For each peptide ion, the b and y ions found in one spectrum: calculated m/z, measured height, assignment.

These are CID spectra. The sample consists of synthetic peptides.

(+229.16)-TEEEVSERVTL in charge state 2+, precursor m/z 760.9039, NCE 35
1. 233.150=1 (y2)
2. 331.218=4 (b1)
3. 460.260=11 (b2)
4. 488.319=12 (y4)
5. 589.303=13 (b3)
6. 595.299=21 (b8²⁺)
7. 595.799=19 (y10²⁺)
8. 617.362=2 (y5)
9. 644.833=12 (b9²⁺)
10. 695.357=24 (b10²⁺)
11. 704.394=100 (y6)
12. 718.346=25 (b4)
13. 803.462=16 (y7)
14. 817.414=18 (b5)
15. 904.446=8 (b6)
16. 932.505=11 (y8)
17. 1033.489=12 (b7)
18. 1061.547=11 (y9)
19. 1190.590=7 (y10)

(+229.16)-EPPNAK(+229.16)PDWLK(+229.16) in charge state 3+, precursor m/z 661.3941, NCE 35
1. 359.213=56 (b1)
2. 376.276=16 (y1)
3. 444.263=1 (y5²⁺)
4. 456.266=3 (b2)
5. 489.360=7 (y2)
6. 548.332=4 (b6²⁺)
7. 596.858=2 (b7²⁺)
8. 622.892=5 (y6²⁺)
9. 654.372=47 (b8²⁺)
10. 667.361=2 (b4)
11. 675.439=85 (y3)
12. 715.432=7 (y8²⁺)
13. 738.398=5 (b5)
14. 747.411=6 (b9²⁺)
15. 763.958=9 (y9²⁺)
16. 790.466=5 (y4)
17. 803.953=14 (b10²⁺)
18. 812.485=100 (y10²⁺)
19. 887.519=42 (y5)
20. 1095.656=1 (b6)
21. 1307.736=1 (b8)

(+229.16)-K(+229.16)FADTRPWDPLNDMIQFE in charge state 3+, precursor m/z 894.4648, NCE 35
1. 295.129=6 (y2)
2. 423.187=3 (y3)
3. 460.784=40 (b4²⁺)
4. 589.358=6 (b6²⁺)
5. 667.312=3 (y5)
6. 730.924=3 (b8²⁺)
7. 788.438=77 (b9²⁺)
8. 830.893=6 (y13²⁺)
9. 836.964=12 (b10²⁺)
10. 920.561=25 (b4)
11. 950.528=6 (b12²⁺)
12. 1008.041=18 (b13²⁺)
13. 1073.561=52 (b14²⁺)
14. 1106.519=22 (y9)
15. 1130.103=100 (b15²⁺)
16. 1194.133=88 (b16²⁺)
17. 1267.667=3 (b17²⁺)
18. 1575.868=6 (b9)
19. 1761.827=5 (y14)

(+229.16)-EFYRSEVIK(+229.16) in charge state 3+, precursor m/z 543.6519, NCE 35
1. 188.642=3 (y1²⁺)
2. 359.213=22 (b1)
3. 376.276=78 (y1)
4. 402.755=12 (y5²⁺)
5. 413.226=56 (b4²⁺)
6. 456.742=19 (b5²⁺)
7. 480.806=5 (y6²⁺)
8. 489.360=92 (y2)
9. 506.281=27 (b2)
10. 521.264=100 (b6²⁺)
11. 562.337=8 (y7²⁺)
12. 570.798=17 (b7²⁺)
13. 588.428=64 (y3)
14. 627.340=25 (b8²⁺)
15. 635.871=88 (y8²⁺)
16. 669.345=22 (b3)
17. 717.471=14 (y4)
18. 804.503=29 (y5)
19. 912.478=2 (b5)
20. 1041.520=3 (b6)
21. 1123.667=5 (y7)
22. 1140.589=3 (b7)
23. 1253.673=3 (b8)

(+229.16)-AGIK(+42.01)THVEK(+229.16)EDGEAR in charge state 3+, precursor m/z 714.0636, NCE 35
1. 246.156=24 (y2)
2. 301.207=5 (b1)
3. 358.229=4 (b2)
4. 375.199=1 (y3)
5. 432.220=39 (y4)
6. 440.266=5 (b6²⁺)
7. 471.313=19 (b3)
8. 489.800=3 (b7²⁺)
9. 517.277=10 (y7²⁺)
10. 547.247=9 (y5)
11. 554.322=3 (b8²⁺)
12. 581.799=4 (y8²⁺)
13. 631.333=8 (y9²⁺)
14. 641.418=11 (b4)
15. 676.290=6 (y6)
16. 699.862=17 (y10²⁺)
17. 732.951=6 (b9²⁺)
18. 742.466=7 (b5)
19. 750.386=7 (y11²⁺)
20. 797.472=19 (b10²⁺)
21. 835.439=8 (y12²⁺)
22. 854.985=100 (b11²⁺)
23. 879.525=5 (b6)
24. 883.496=7 (b12²⁺)
25. 891.981=3 (y13²⁺)
26. 920.492=17 (y14²⁺)
27. 948.017=50 (b13²⁺)
28. 978.593=4 (b7)
29. 983.536=21 (b14²⁺)
30. 1033.548=3 (y7)
31. 1107.636=5 (b8)
32. 1162.590=3 (y8)
33. 1261.659=1 (y9)

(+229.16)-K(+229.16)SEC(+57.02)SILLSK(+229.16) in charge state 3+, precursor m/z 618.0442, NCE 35
1. 294.218=2 (b1²⁺)
2. 337.734=2 (b2²⁺)
3. 376.276=15 (y1)
4. 401.784=1 (y5²⁺)
5. 402.255=14 (b3²⁺)
6. 445.300=2 (y6²⁺)
7. 463.308=54 (y2)
8. 482.270=15 (b4²⁺)
9. 525.786=50 (b5²⁺)
10. 576.392=57 (y3)
11. 582.328=94 (b6²⁺)
12. 587.428=5 (b1)
13. 638.870=100 (b7²⁺)
14. 689.476=47 (y4)
15. 695.412=43 (b8²⁺)
16. 738.928=12 (b9²⁺)
17. 802.560=10 (y5)
18. 803.503=5 (b3)
19. 889.592=5 (y6)
20. 1049.623=4 (y7)
21. 1050.565=5 (b5)
22. 1163.649=2 (b6)
23. 1265.697=1 (y9)
24. 1276.734=2 (b7)
25. 1389.818=1 (b8)

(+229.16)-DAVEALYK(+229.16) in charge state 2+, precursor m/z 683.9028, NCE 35
1. 345.197=51 (b1)
2. 376.276=45 (y1)
3. 416.234=57 (b2)
4. 515.303=63 (b3)
5. 539.339=87 (y2)
6. 644.345=100 (b4)
7. 652.423=57 (y3)
8. 715.382=73 (b5)
9. 723.460=97 (y4)
10. 828.466=73 (b6)
11. 852.503=87 (y5)
12. 951.571=38 (y6)
13. 991.530=33 (b7)
14. 1022.608=45 (y7)

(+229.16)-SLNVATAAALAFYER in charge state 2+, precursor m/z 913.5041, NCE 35
1. 304.162=1 (y2)
2. 317.202=14 (b1)
3. 430.286=16 (b2)
4. 435.229=24 (y7²⁺)
5. 467.225=6 (y3)
6. 470.748=2 (y8²⁺)
7. 506.267=3 (y9²⁺)
8. 544.329=71 (b3)
9. 614.293=13 (y4)
10. 641.843=5 (y12²⁺)
11. 643.398=53 (b4)
12. 685.330=20 (y5)
13. 714.435=44 (b5)
14. 755.407=1 (y14²⁺)
15. 798.414=21 (y6)
16. 815.482=28 (b6)
17. 869.452=30 (y7)
18. 886.520=27 (b7)
19. 940.489=34 (y8)
20. 957.557=32 (b8)
21. 1011.526=34 (y9)
22. 1028.594=37 (b9)
23. 1112.573=55 (y10)
24. 1141.678=25 (b10)
25. 1183.611=100 (y11)
26. 1212.715=21 (b11)
27. 1282.679=28 (y12)
28. 1359.783=8 (b12)
29. 1396.722=37 (y13)
30. 1509.806=19 (y14)
31. 1522.847=3 (b13)
32. 1651.889=11 (b14)